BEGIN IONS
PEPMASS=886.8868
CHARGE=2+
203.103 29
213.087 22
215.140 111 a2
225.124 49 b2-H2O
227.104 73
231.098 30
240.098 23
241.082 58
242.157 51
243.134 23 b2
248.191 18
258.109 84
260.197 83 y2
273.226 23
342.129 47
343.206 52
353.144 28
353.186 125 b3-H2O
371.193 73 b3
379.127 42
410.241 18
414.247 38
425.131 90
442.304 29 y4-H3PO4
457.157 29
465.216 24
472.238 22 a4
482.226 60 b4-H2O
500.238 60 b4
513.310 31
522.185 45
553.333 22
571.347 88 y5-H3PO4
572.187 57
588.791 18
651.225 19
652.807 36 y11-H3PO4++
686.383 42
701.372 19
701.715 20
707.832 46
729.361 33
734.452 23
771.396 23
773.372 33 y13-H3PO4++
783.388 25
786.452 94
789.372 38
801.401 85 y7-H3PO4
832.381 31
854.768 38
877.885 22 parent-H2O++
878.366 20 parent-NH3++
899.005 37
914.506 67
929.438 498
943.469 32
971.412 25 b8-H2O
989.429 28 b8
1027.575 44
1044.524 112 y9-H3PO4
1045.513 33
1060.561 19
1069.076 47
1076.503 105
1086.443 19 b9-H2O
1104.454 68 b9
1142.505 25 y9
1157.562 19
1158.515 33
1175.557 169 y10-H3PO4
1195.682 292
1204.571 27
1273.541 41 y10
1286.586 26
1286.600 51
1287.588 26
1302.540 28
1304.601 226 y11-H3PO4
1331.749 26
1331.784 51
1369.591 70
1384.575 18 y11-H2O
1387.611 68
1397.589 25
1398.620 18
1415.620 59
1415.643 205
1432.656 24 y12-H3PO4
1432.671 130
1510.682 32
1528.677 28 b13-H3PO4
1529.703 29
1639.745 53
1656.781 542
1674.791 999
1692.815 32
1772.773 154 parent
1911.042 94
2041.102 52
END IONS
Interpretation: ELQEMDKDDES(+79.97)LIK
ID confidence: 0.99
Formula: C70H118N17O32PS | Mass error: +0.2 ppm | Bonds covered: 7 of 13 | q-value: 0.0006 | Neutral mass: 1771.759 Da | Order not fixed by the main ion series: E1-L2, D6-D8, E10-L12, I13-K14

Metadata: The specimen is from Homo sapiens. The protein sample was treated with trypsin for digestion. What were the spectra measured on? Q Exactive HF-X. Note that fragments of known charge are reported as if singly charged.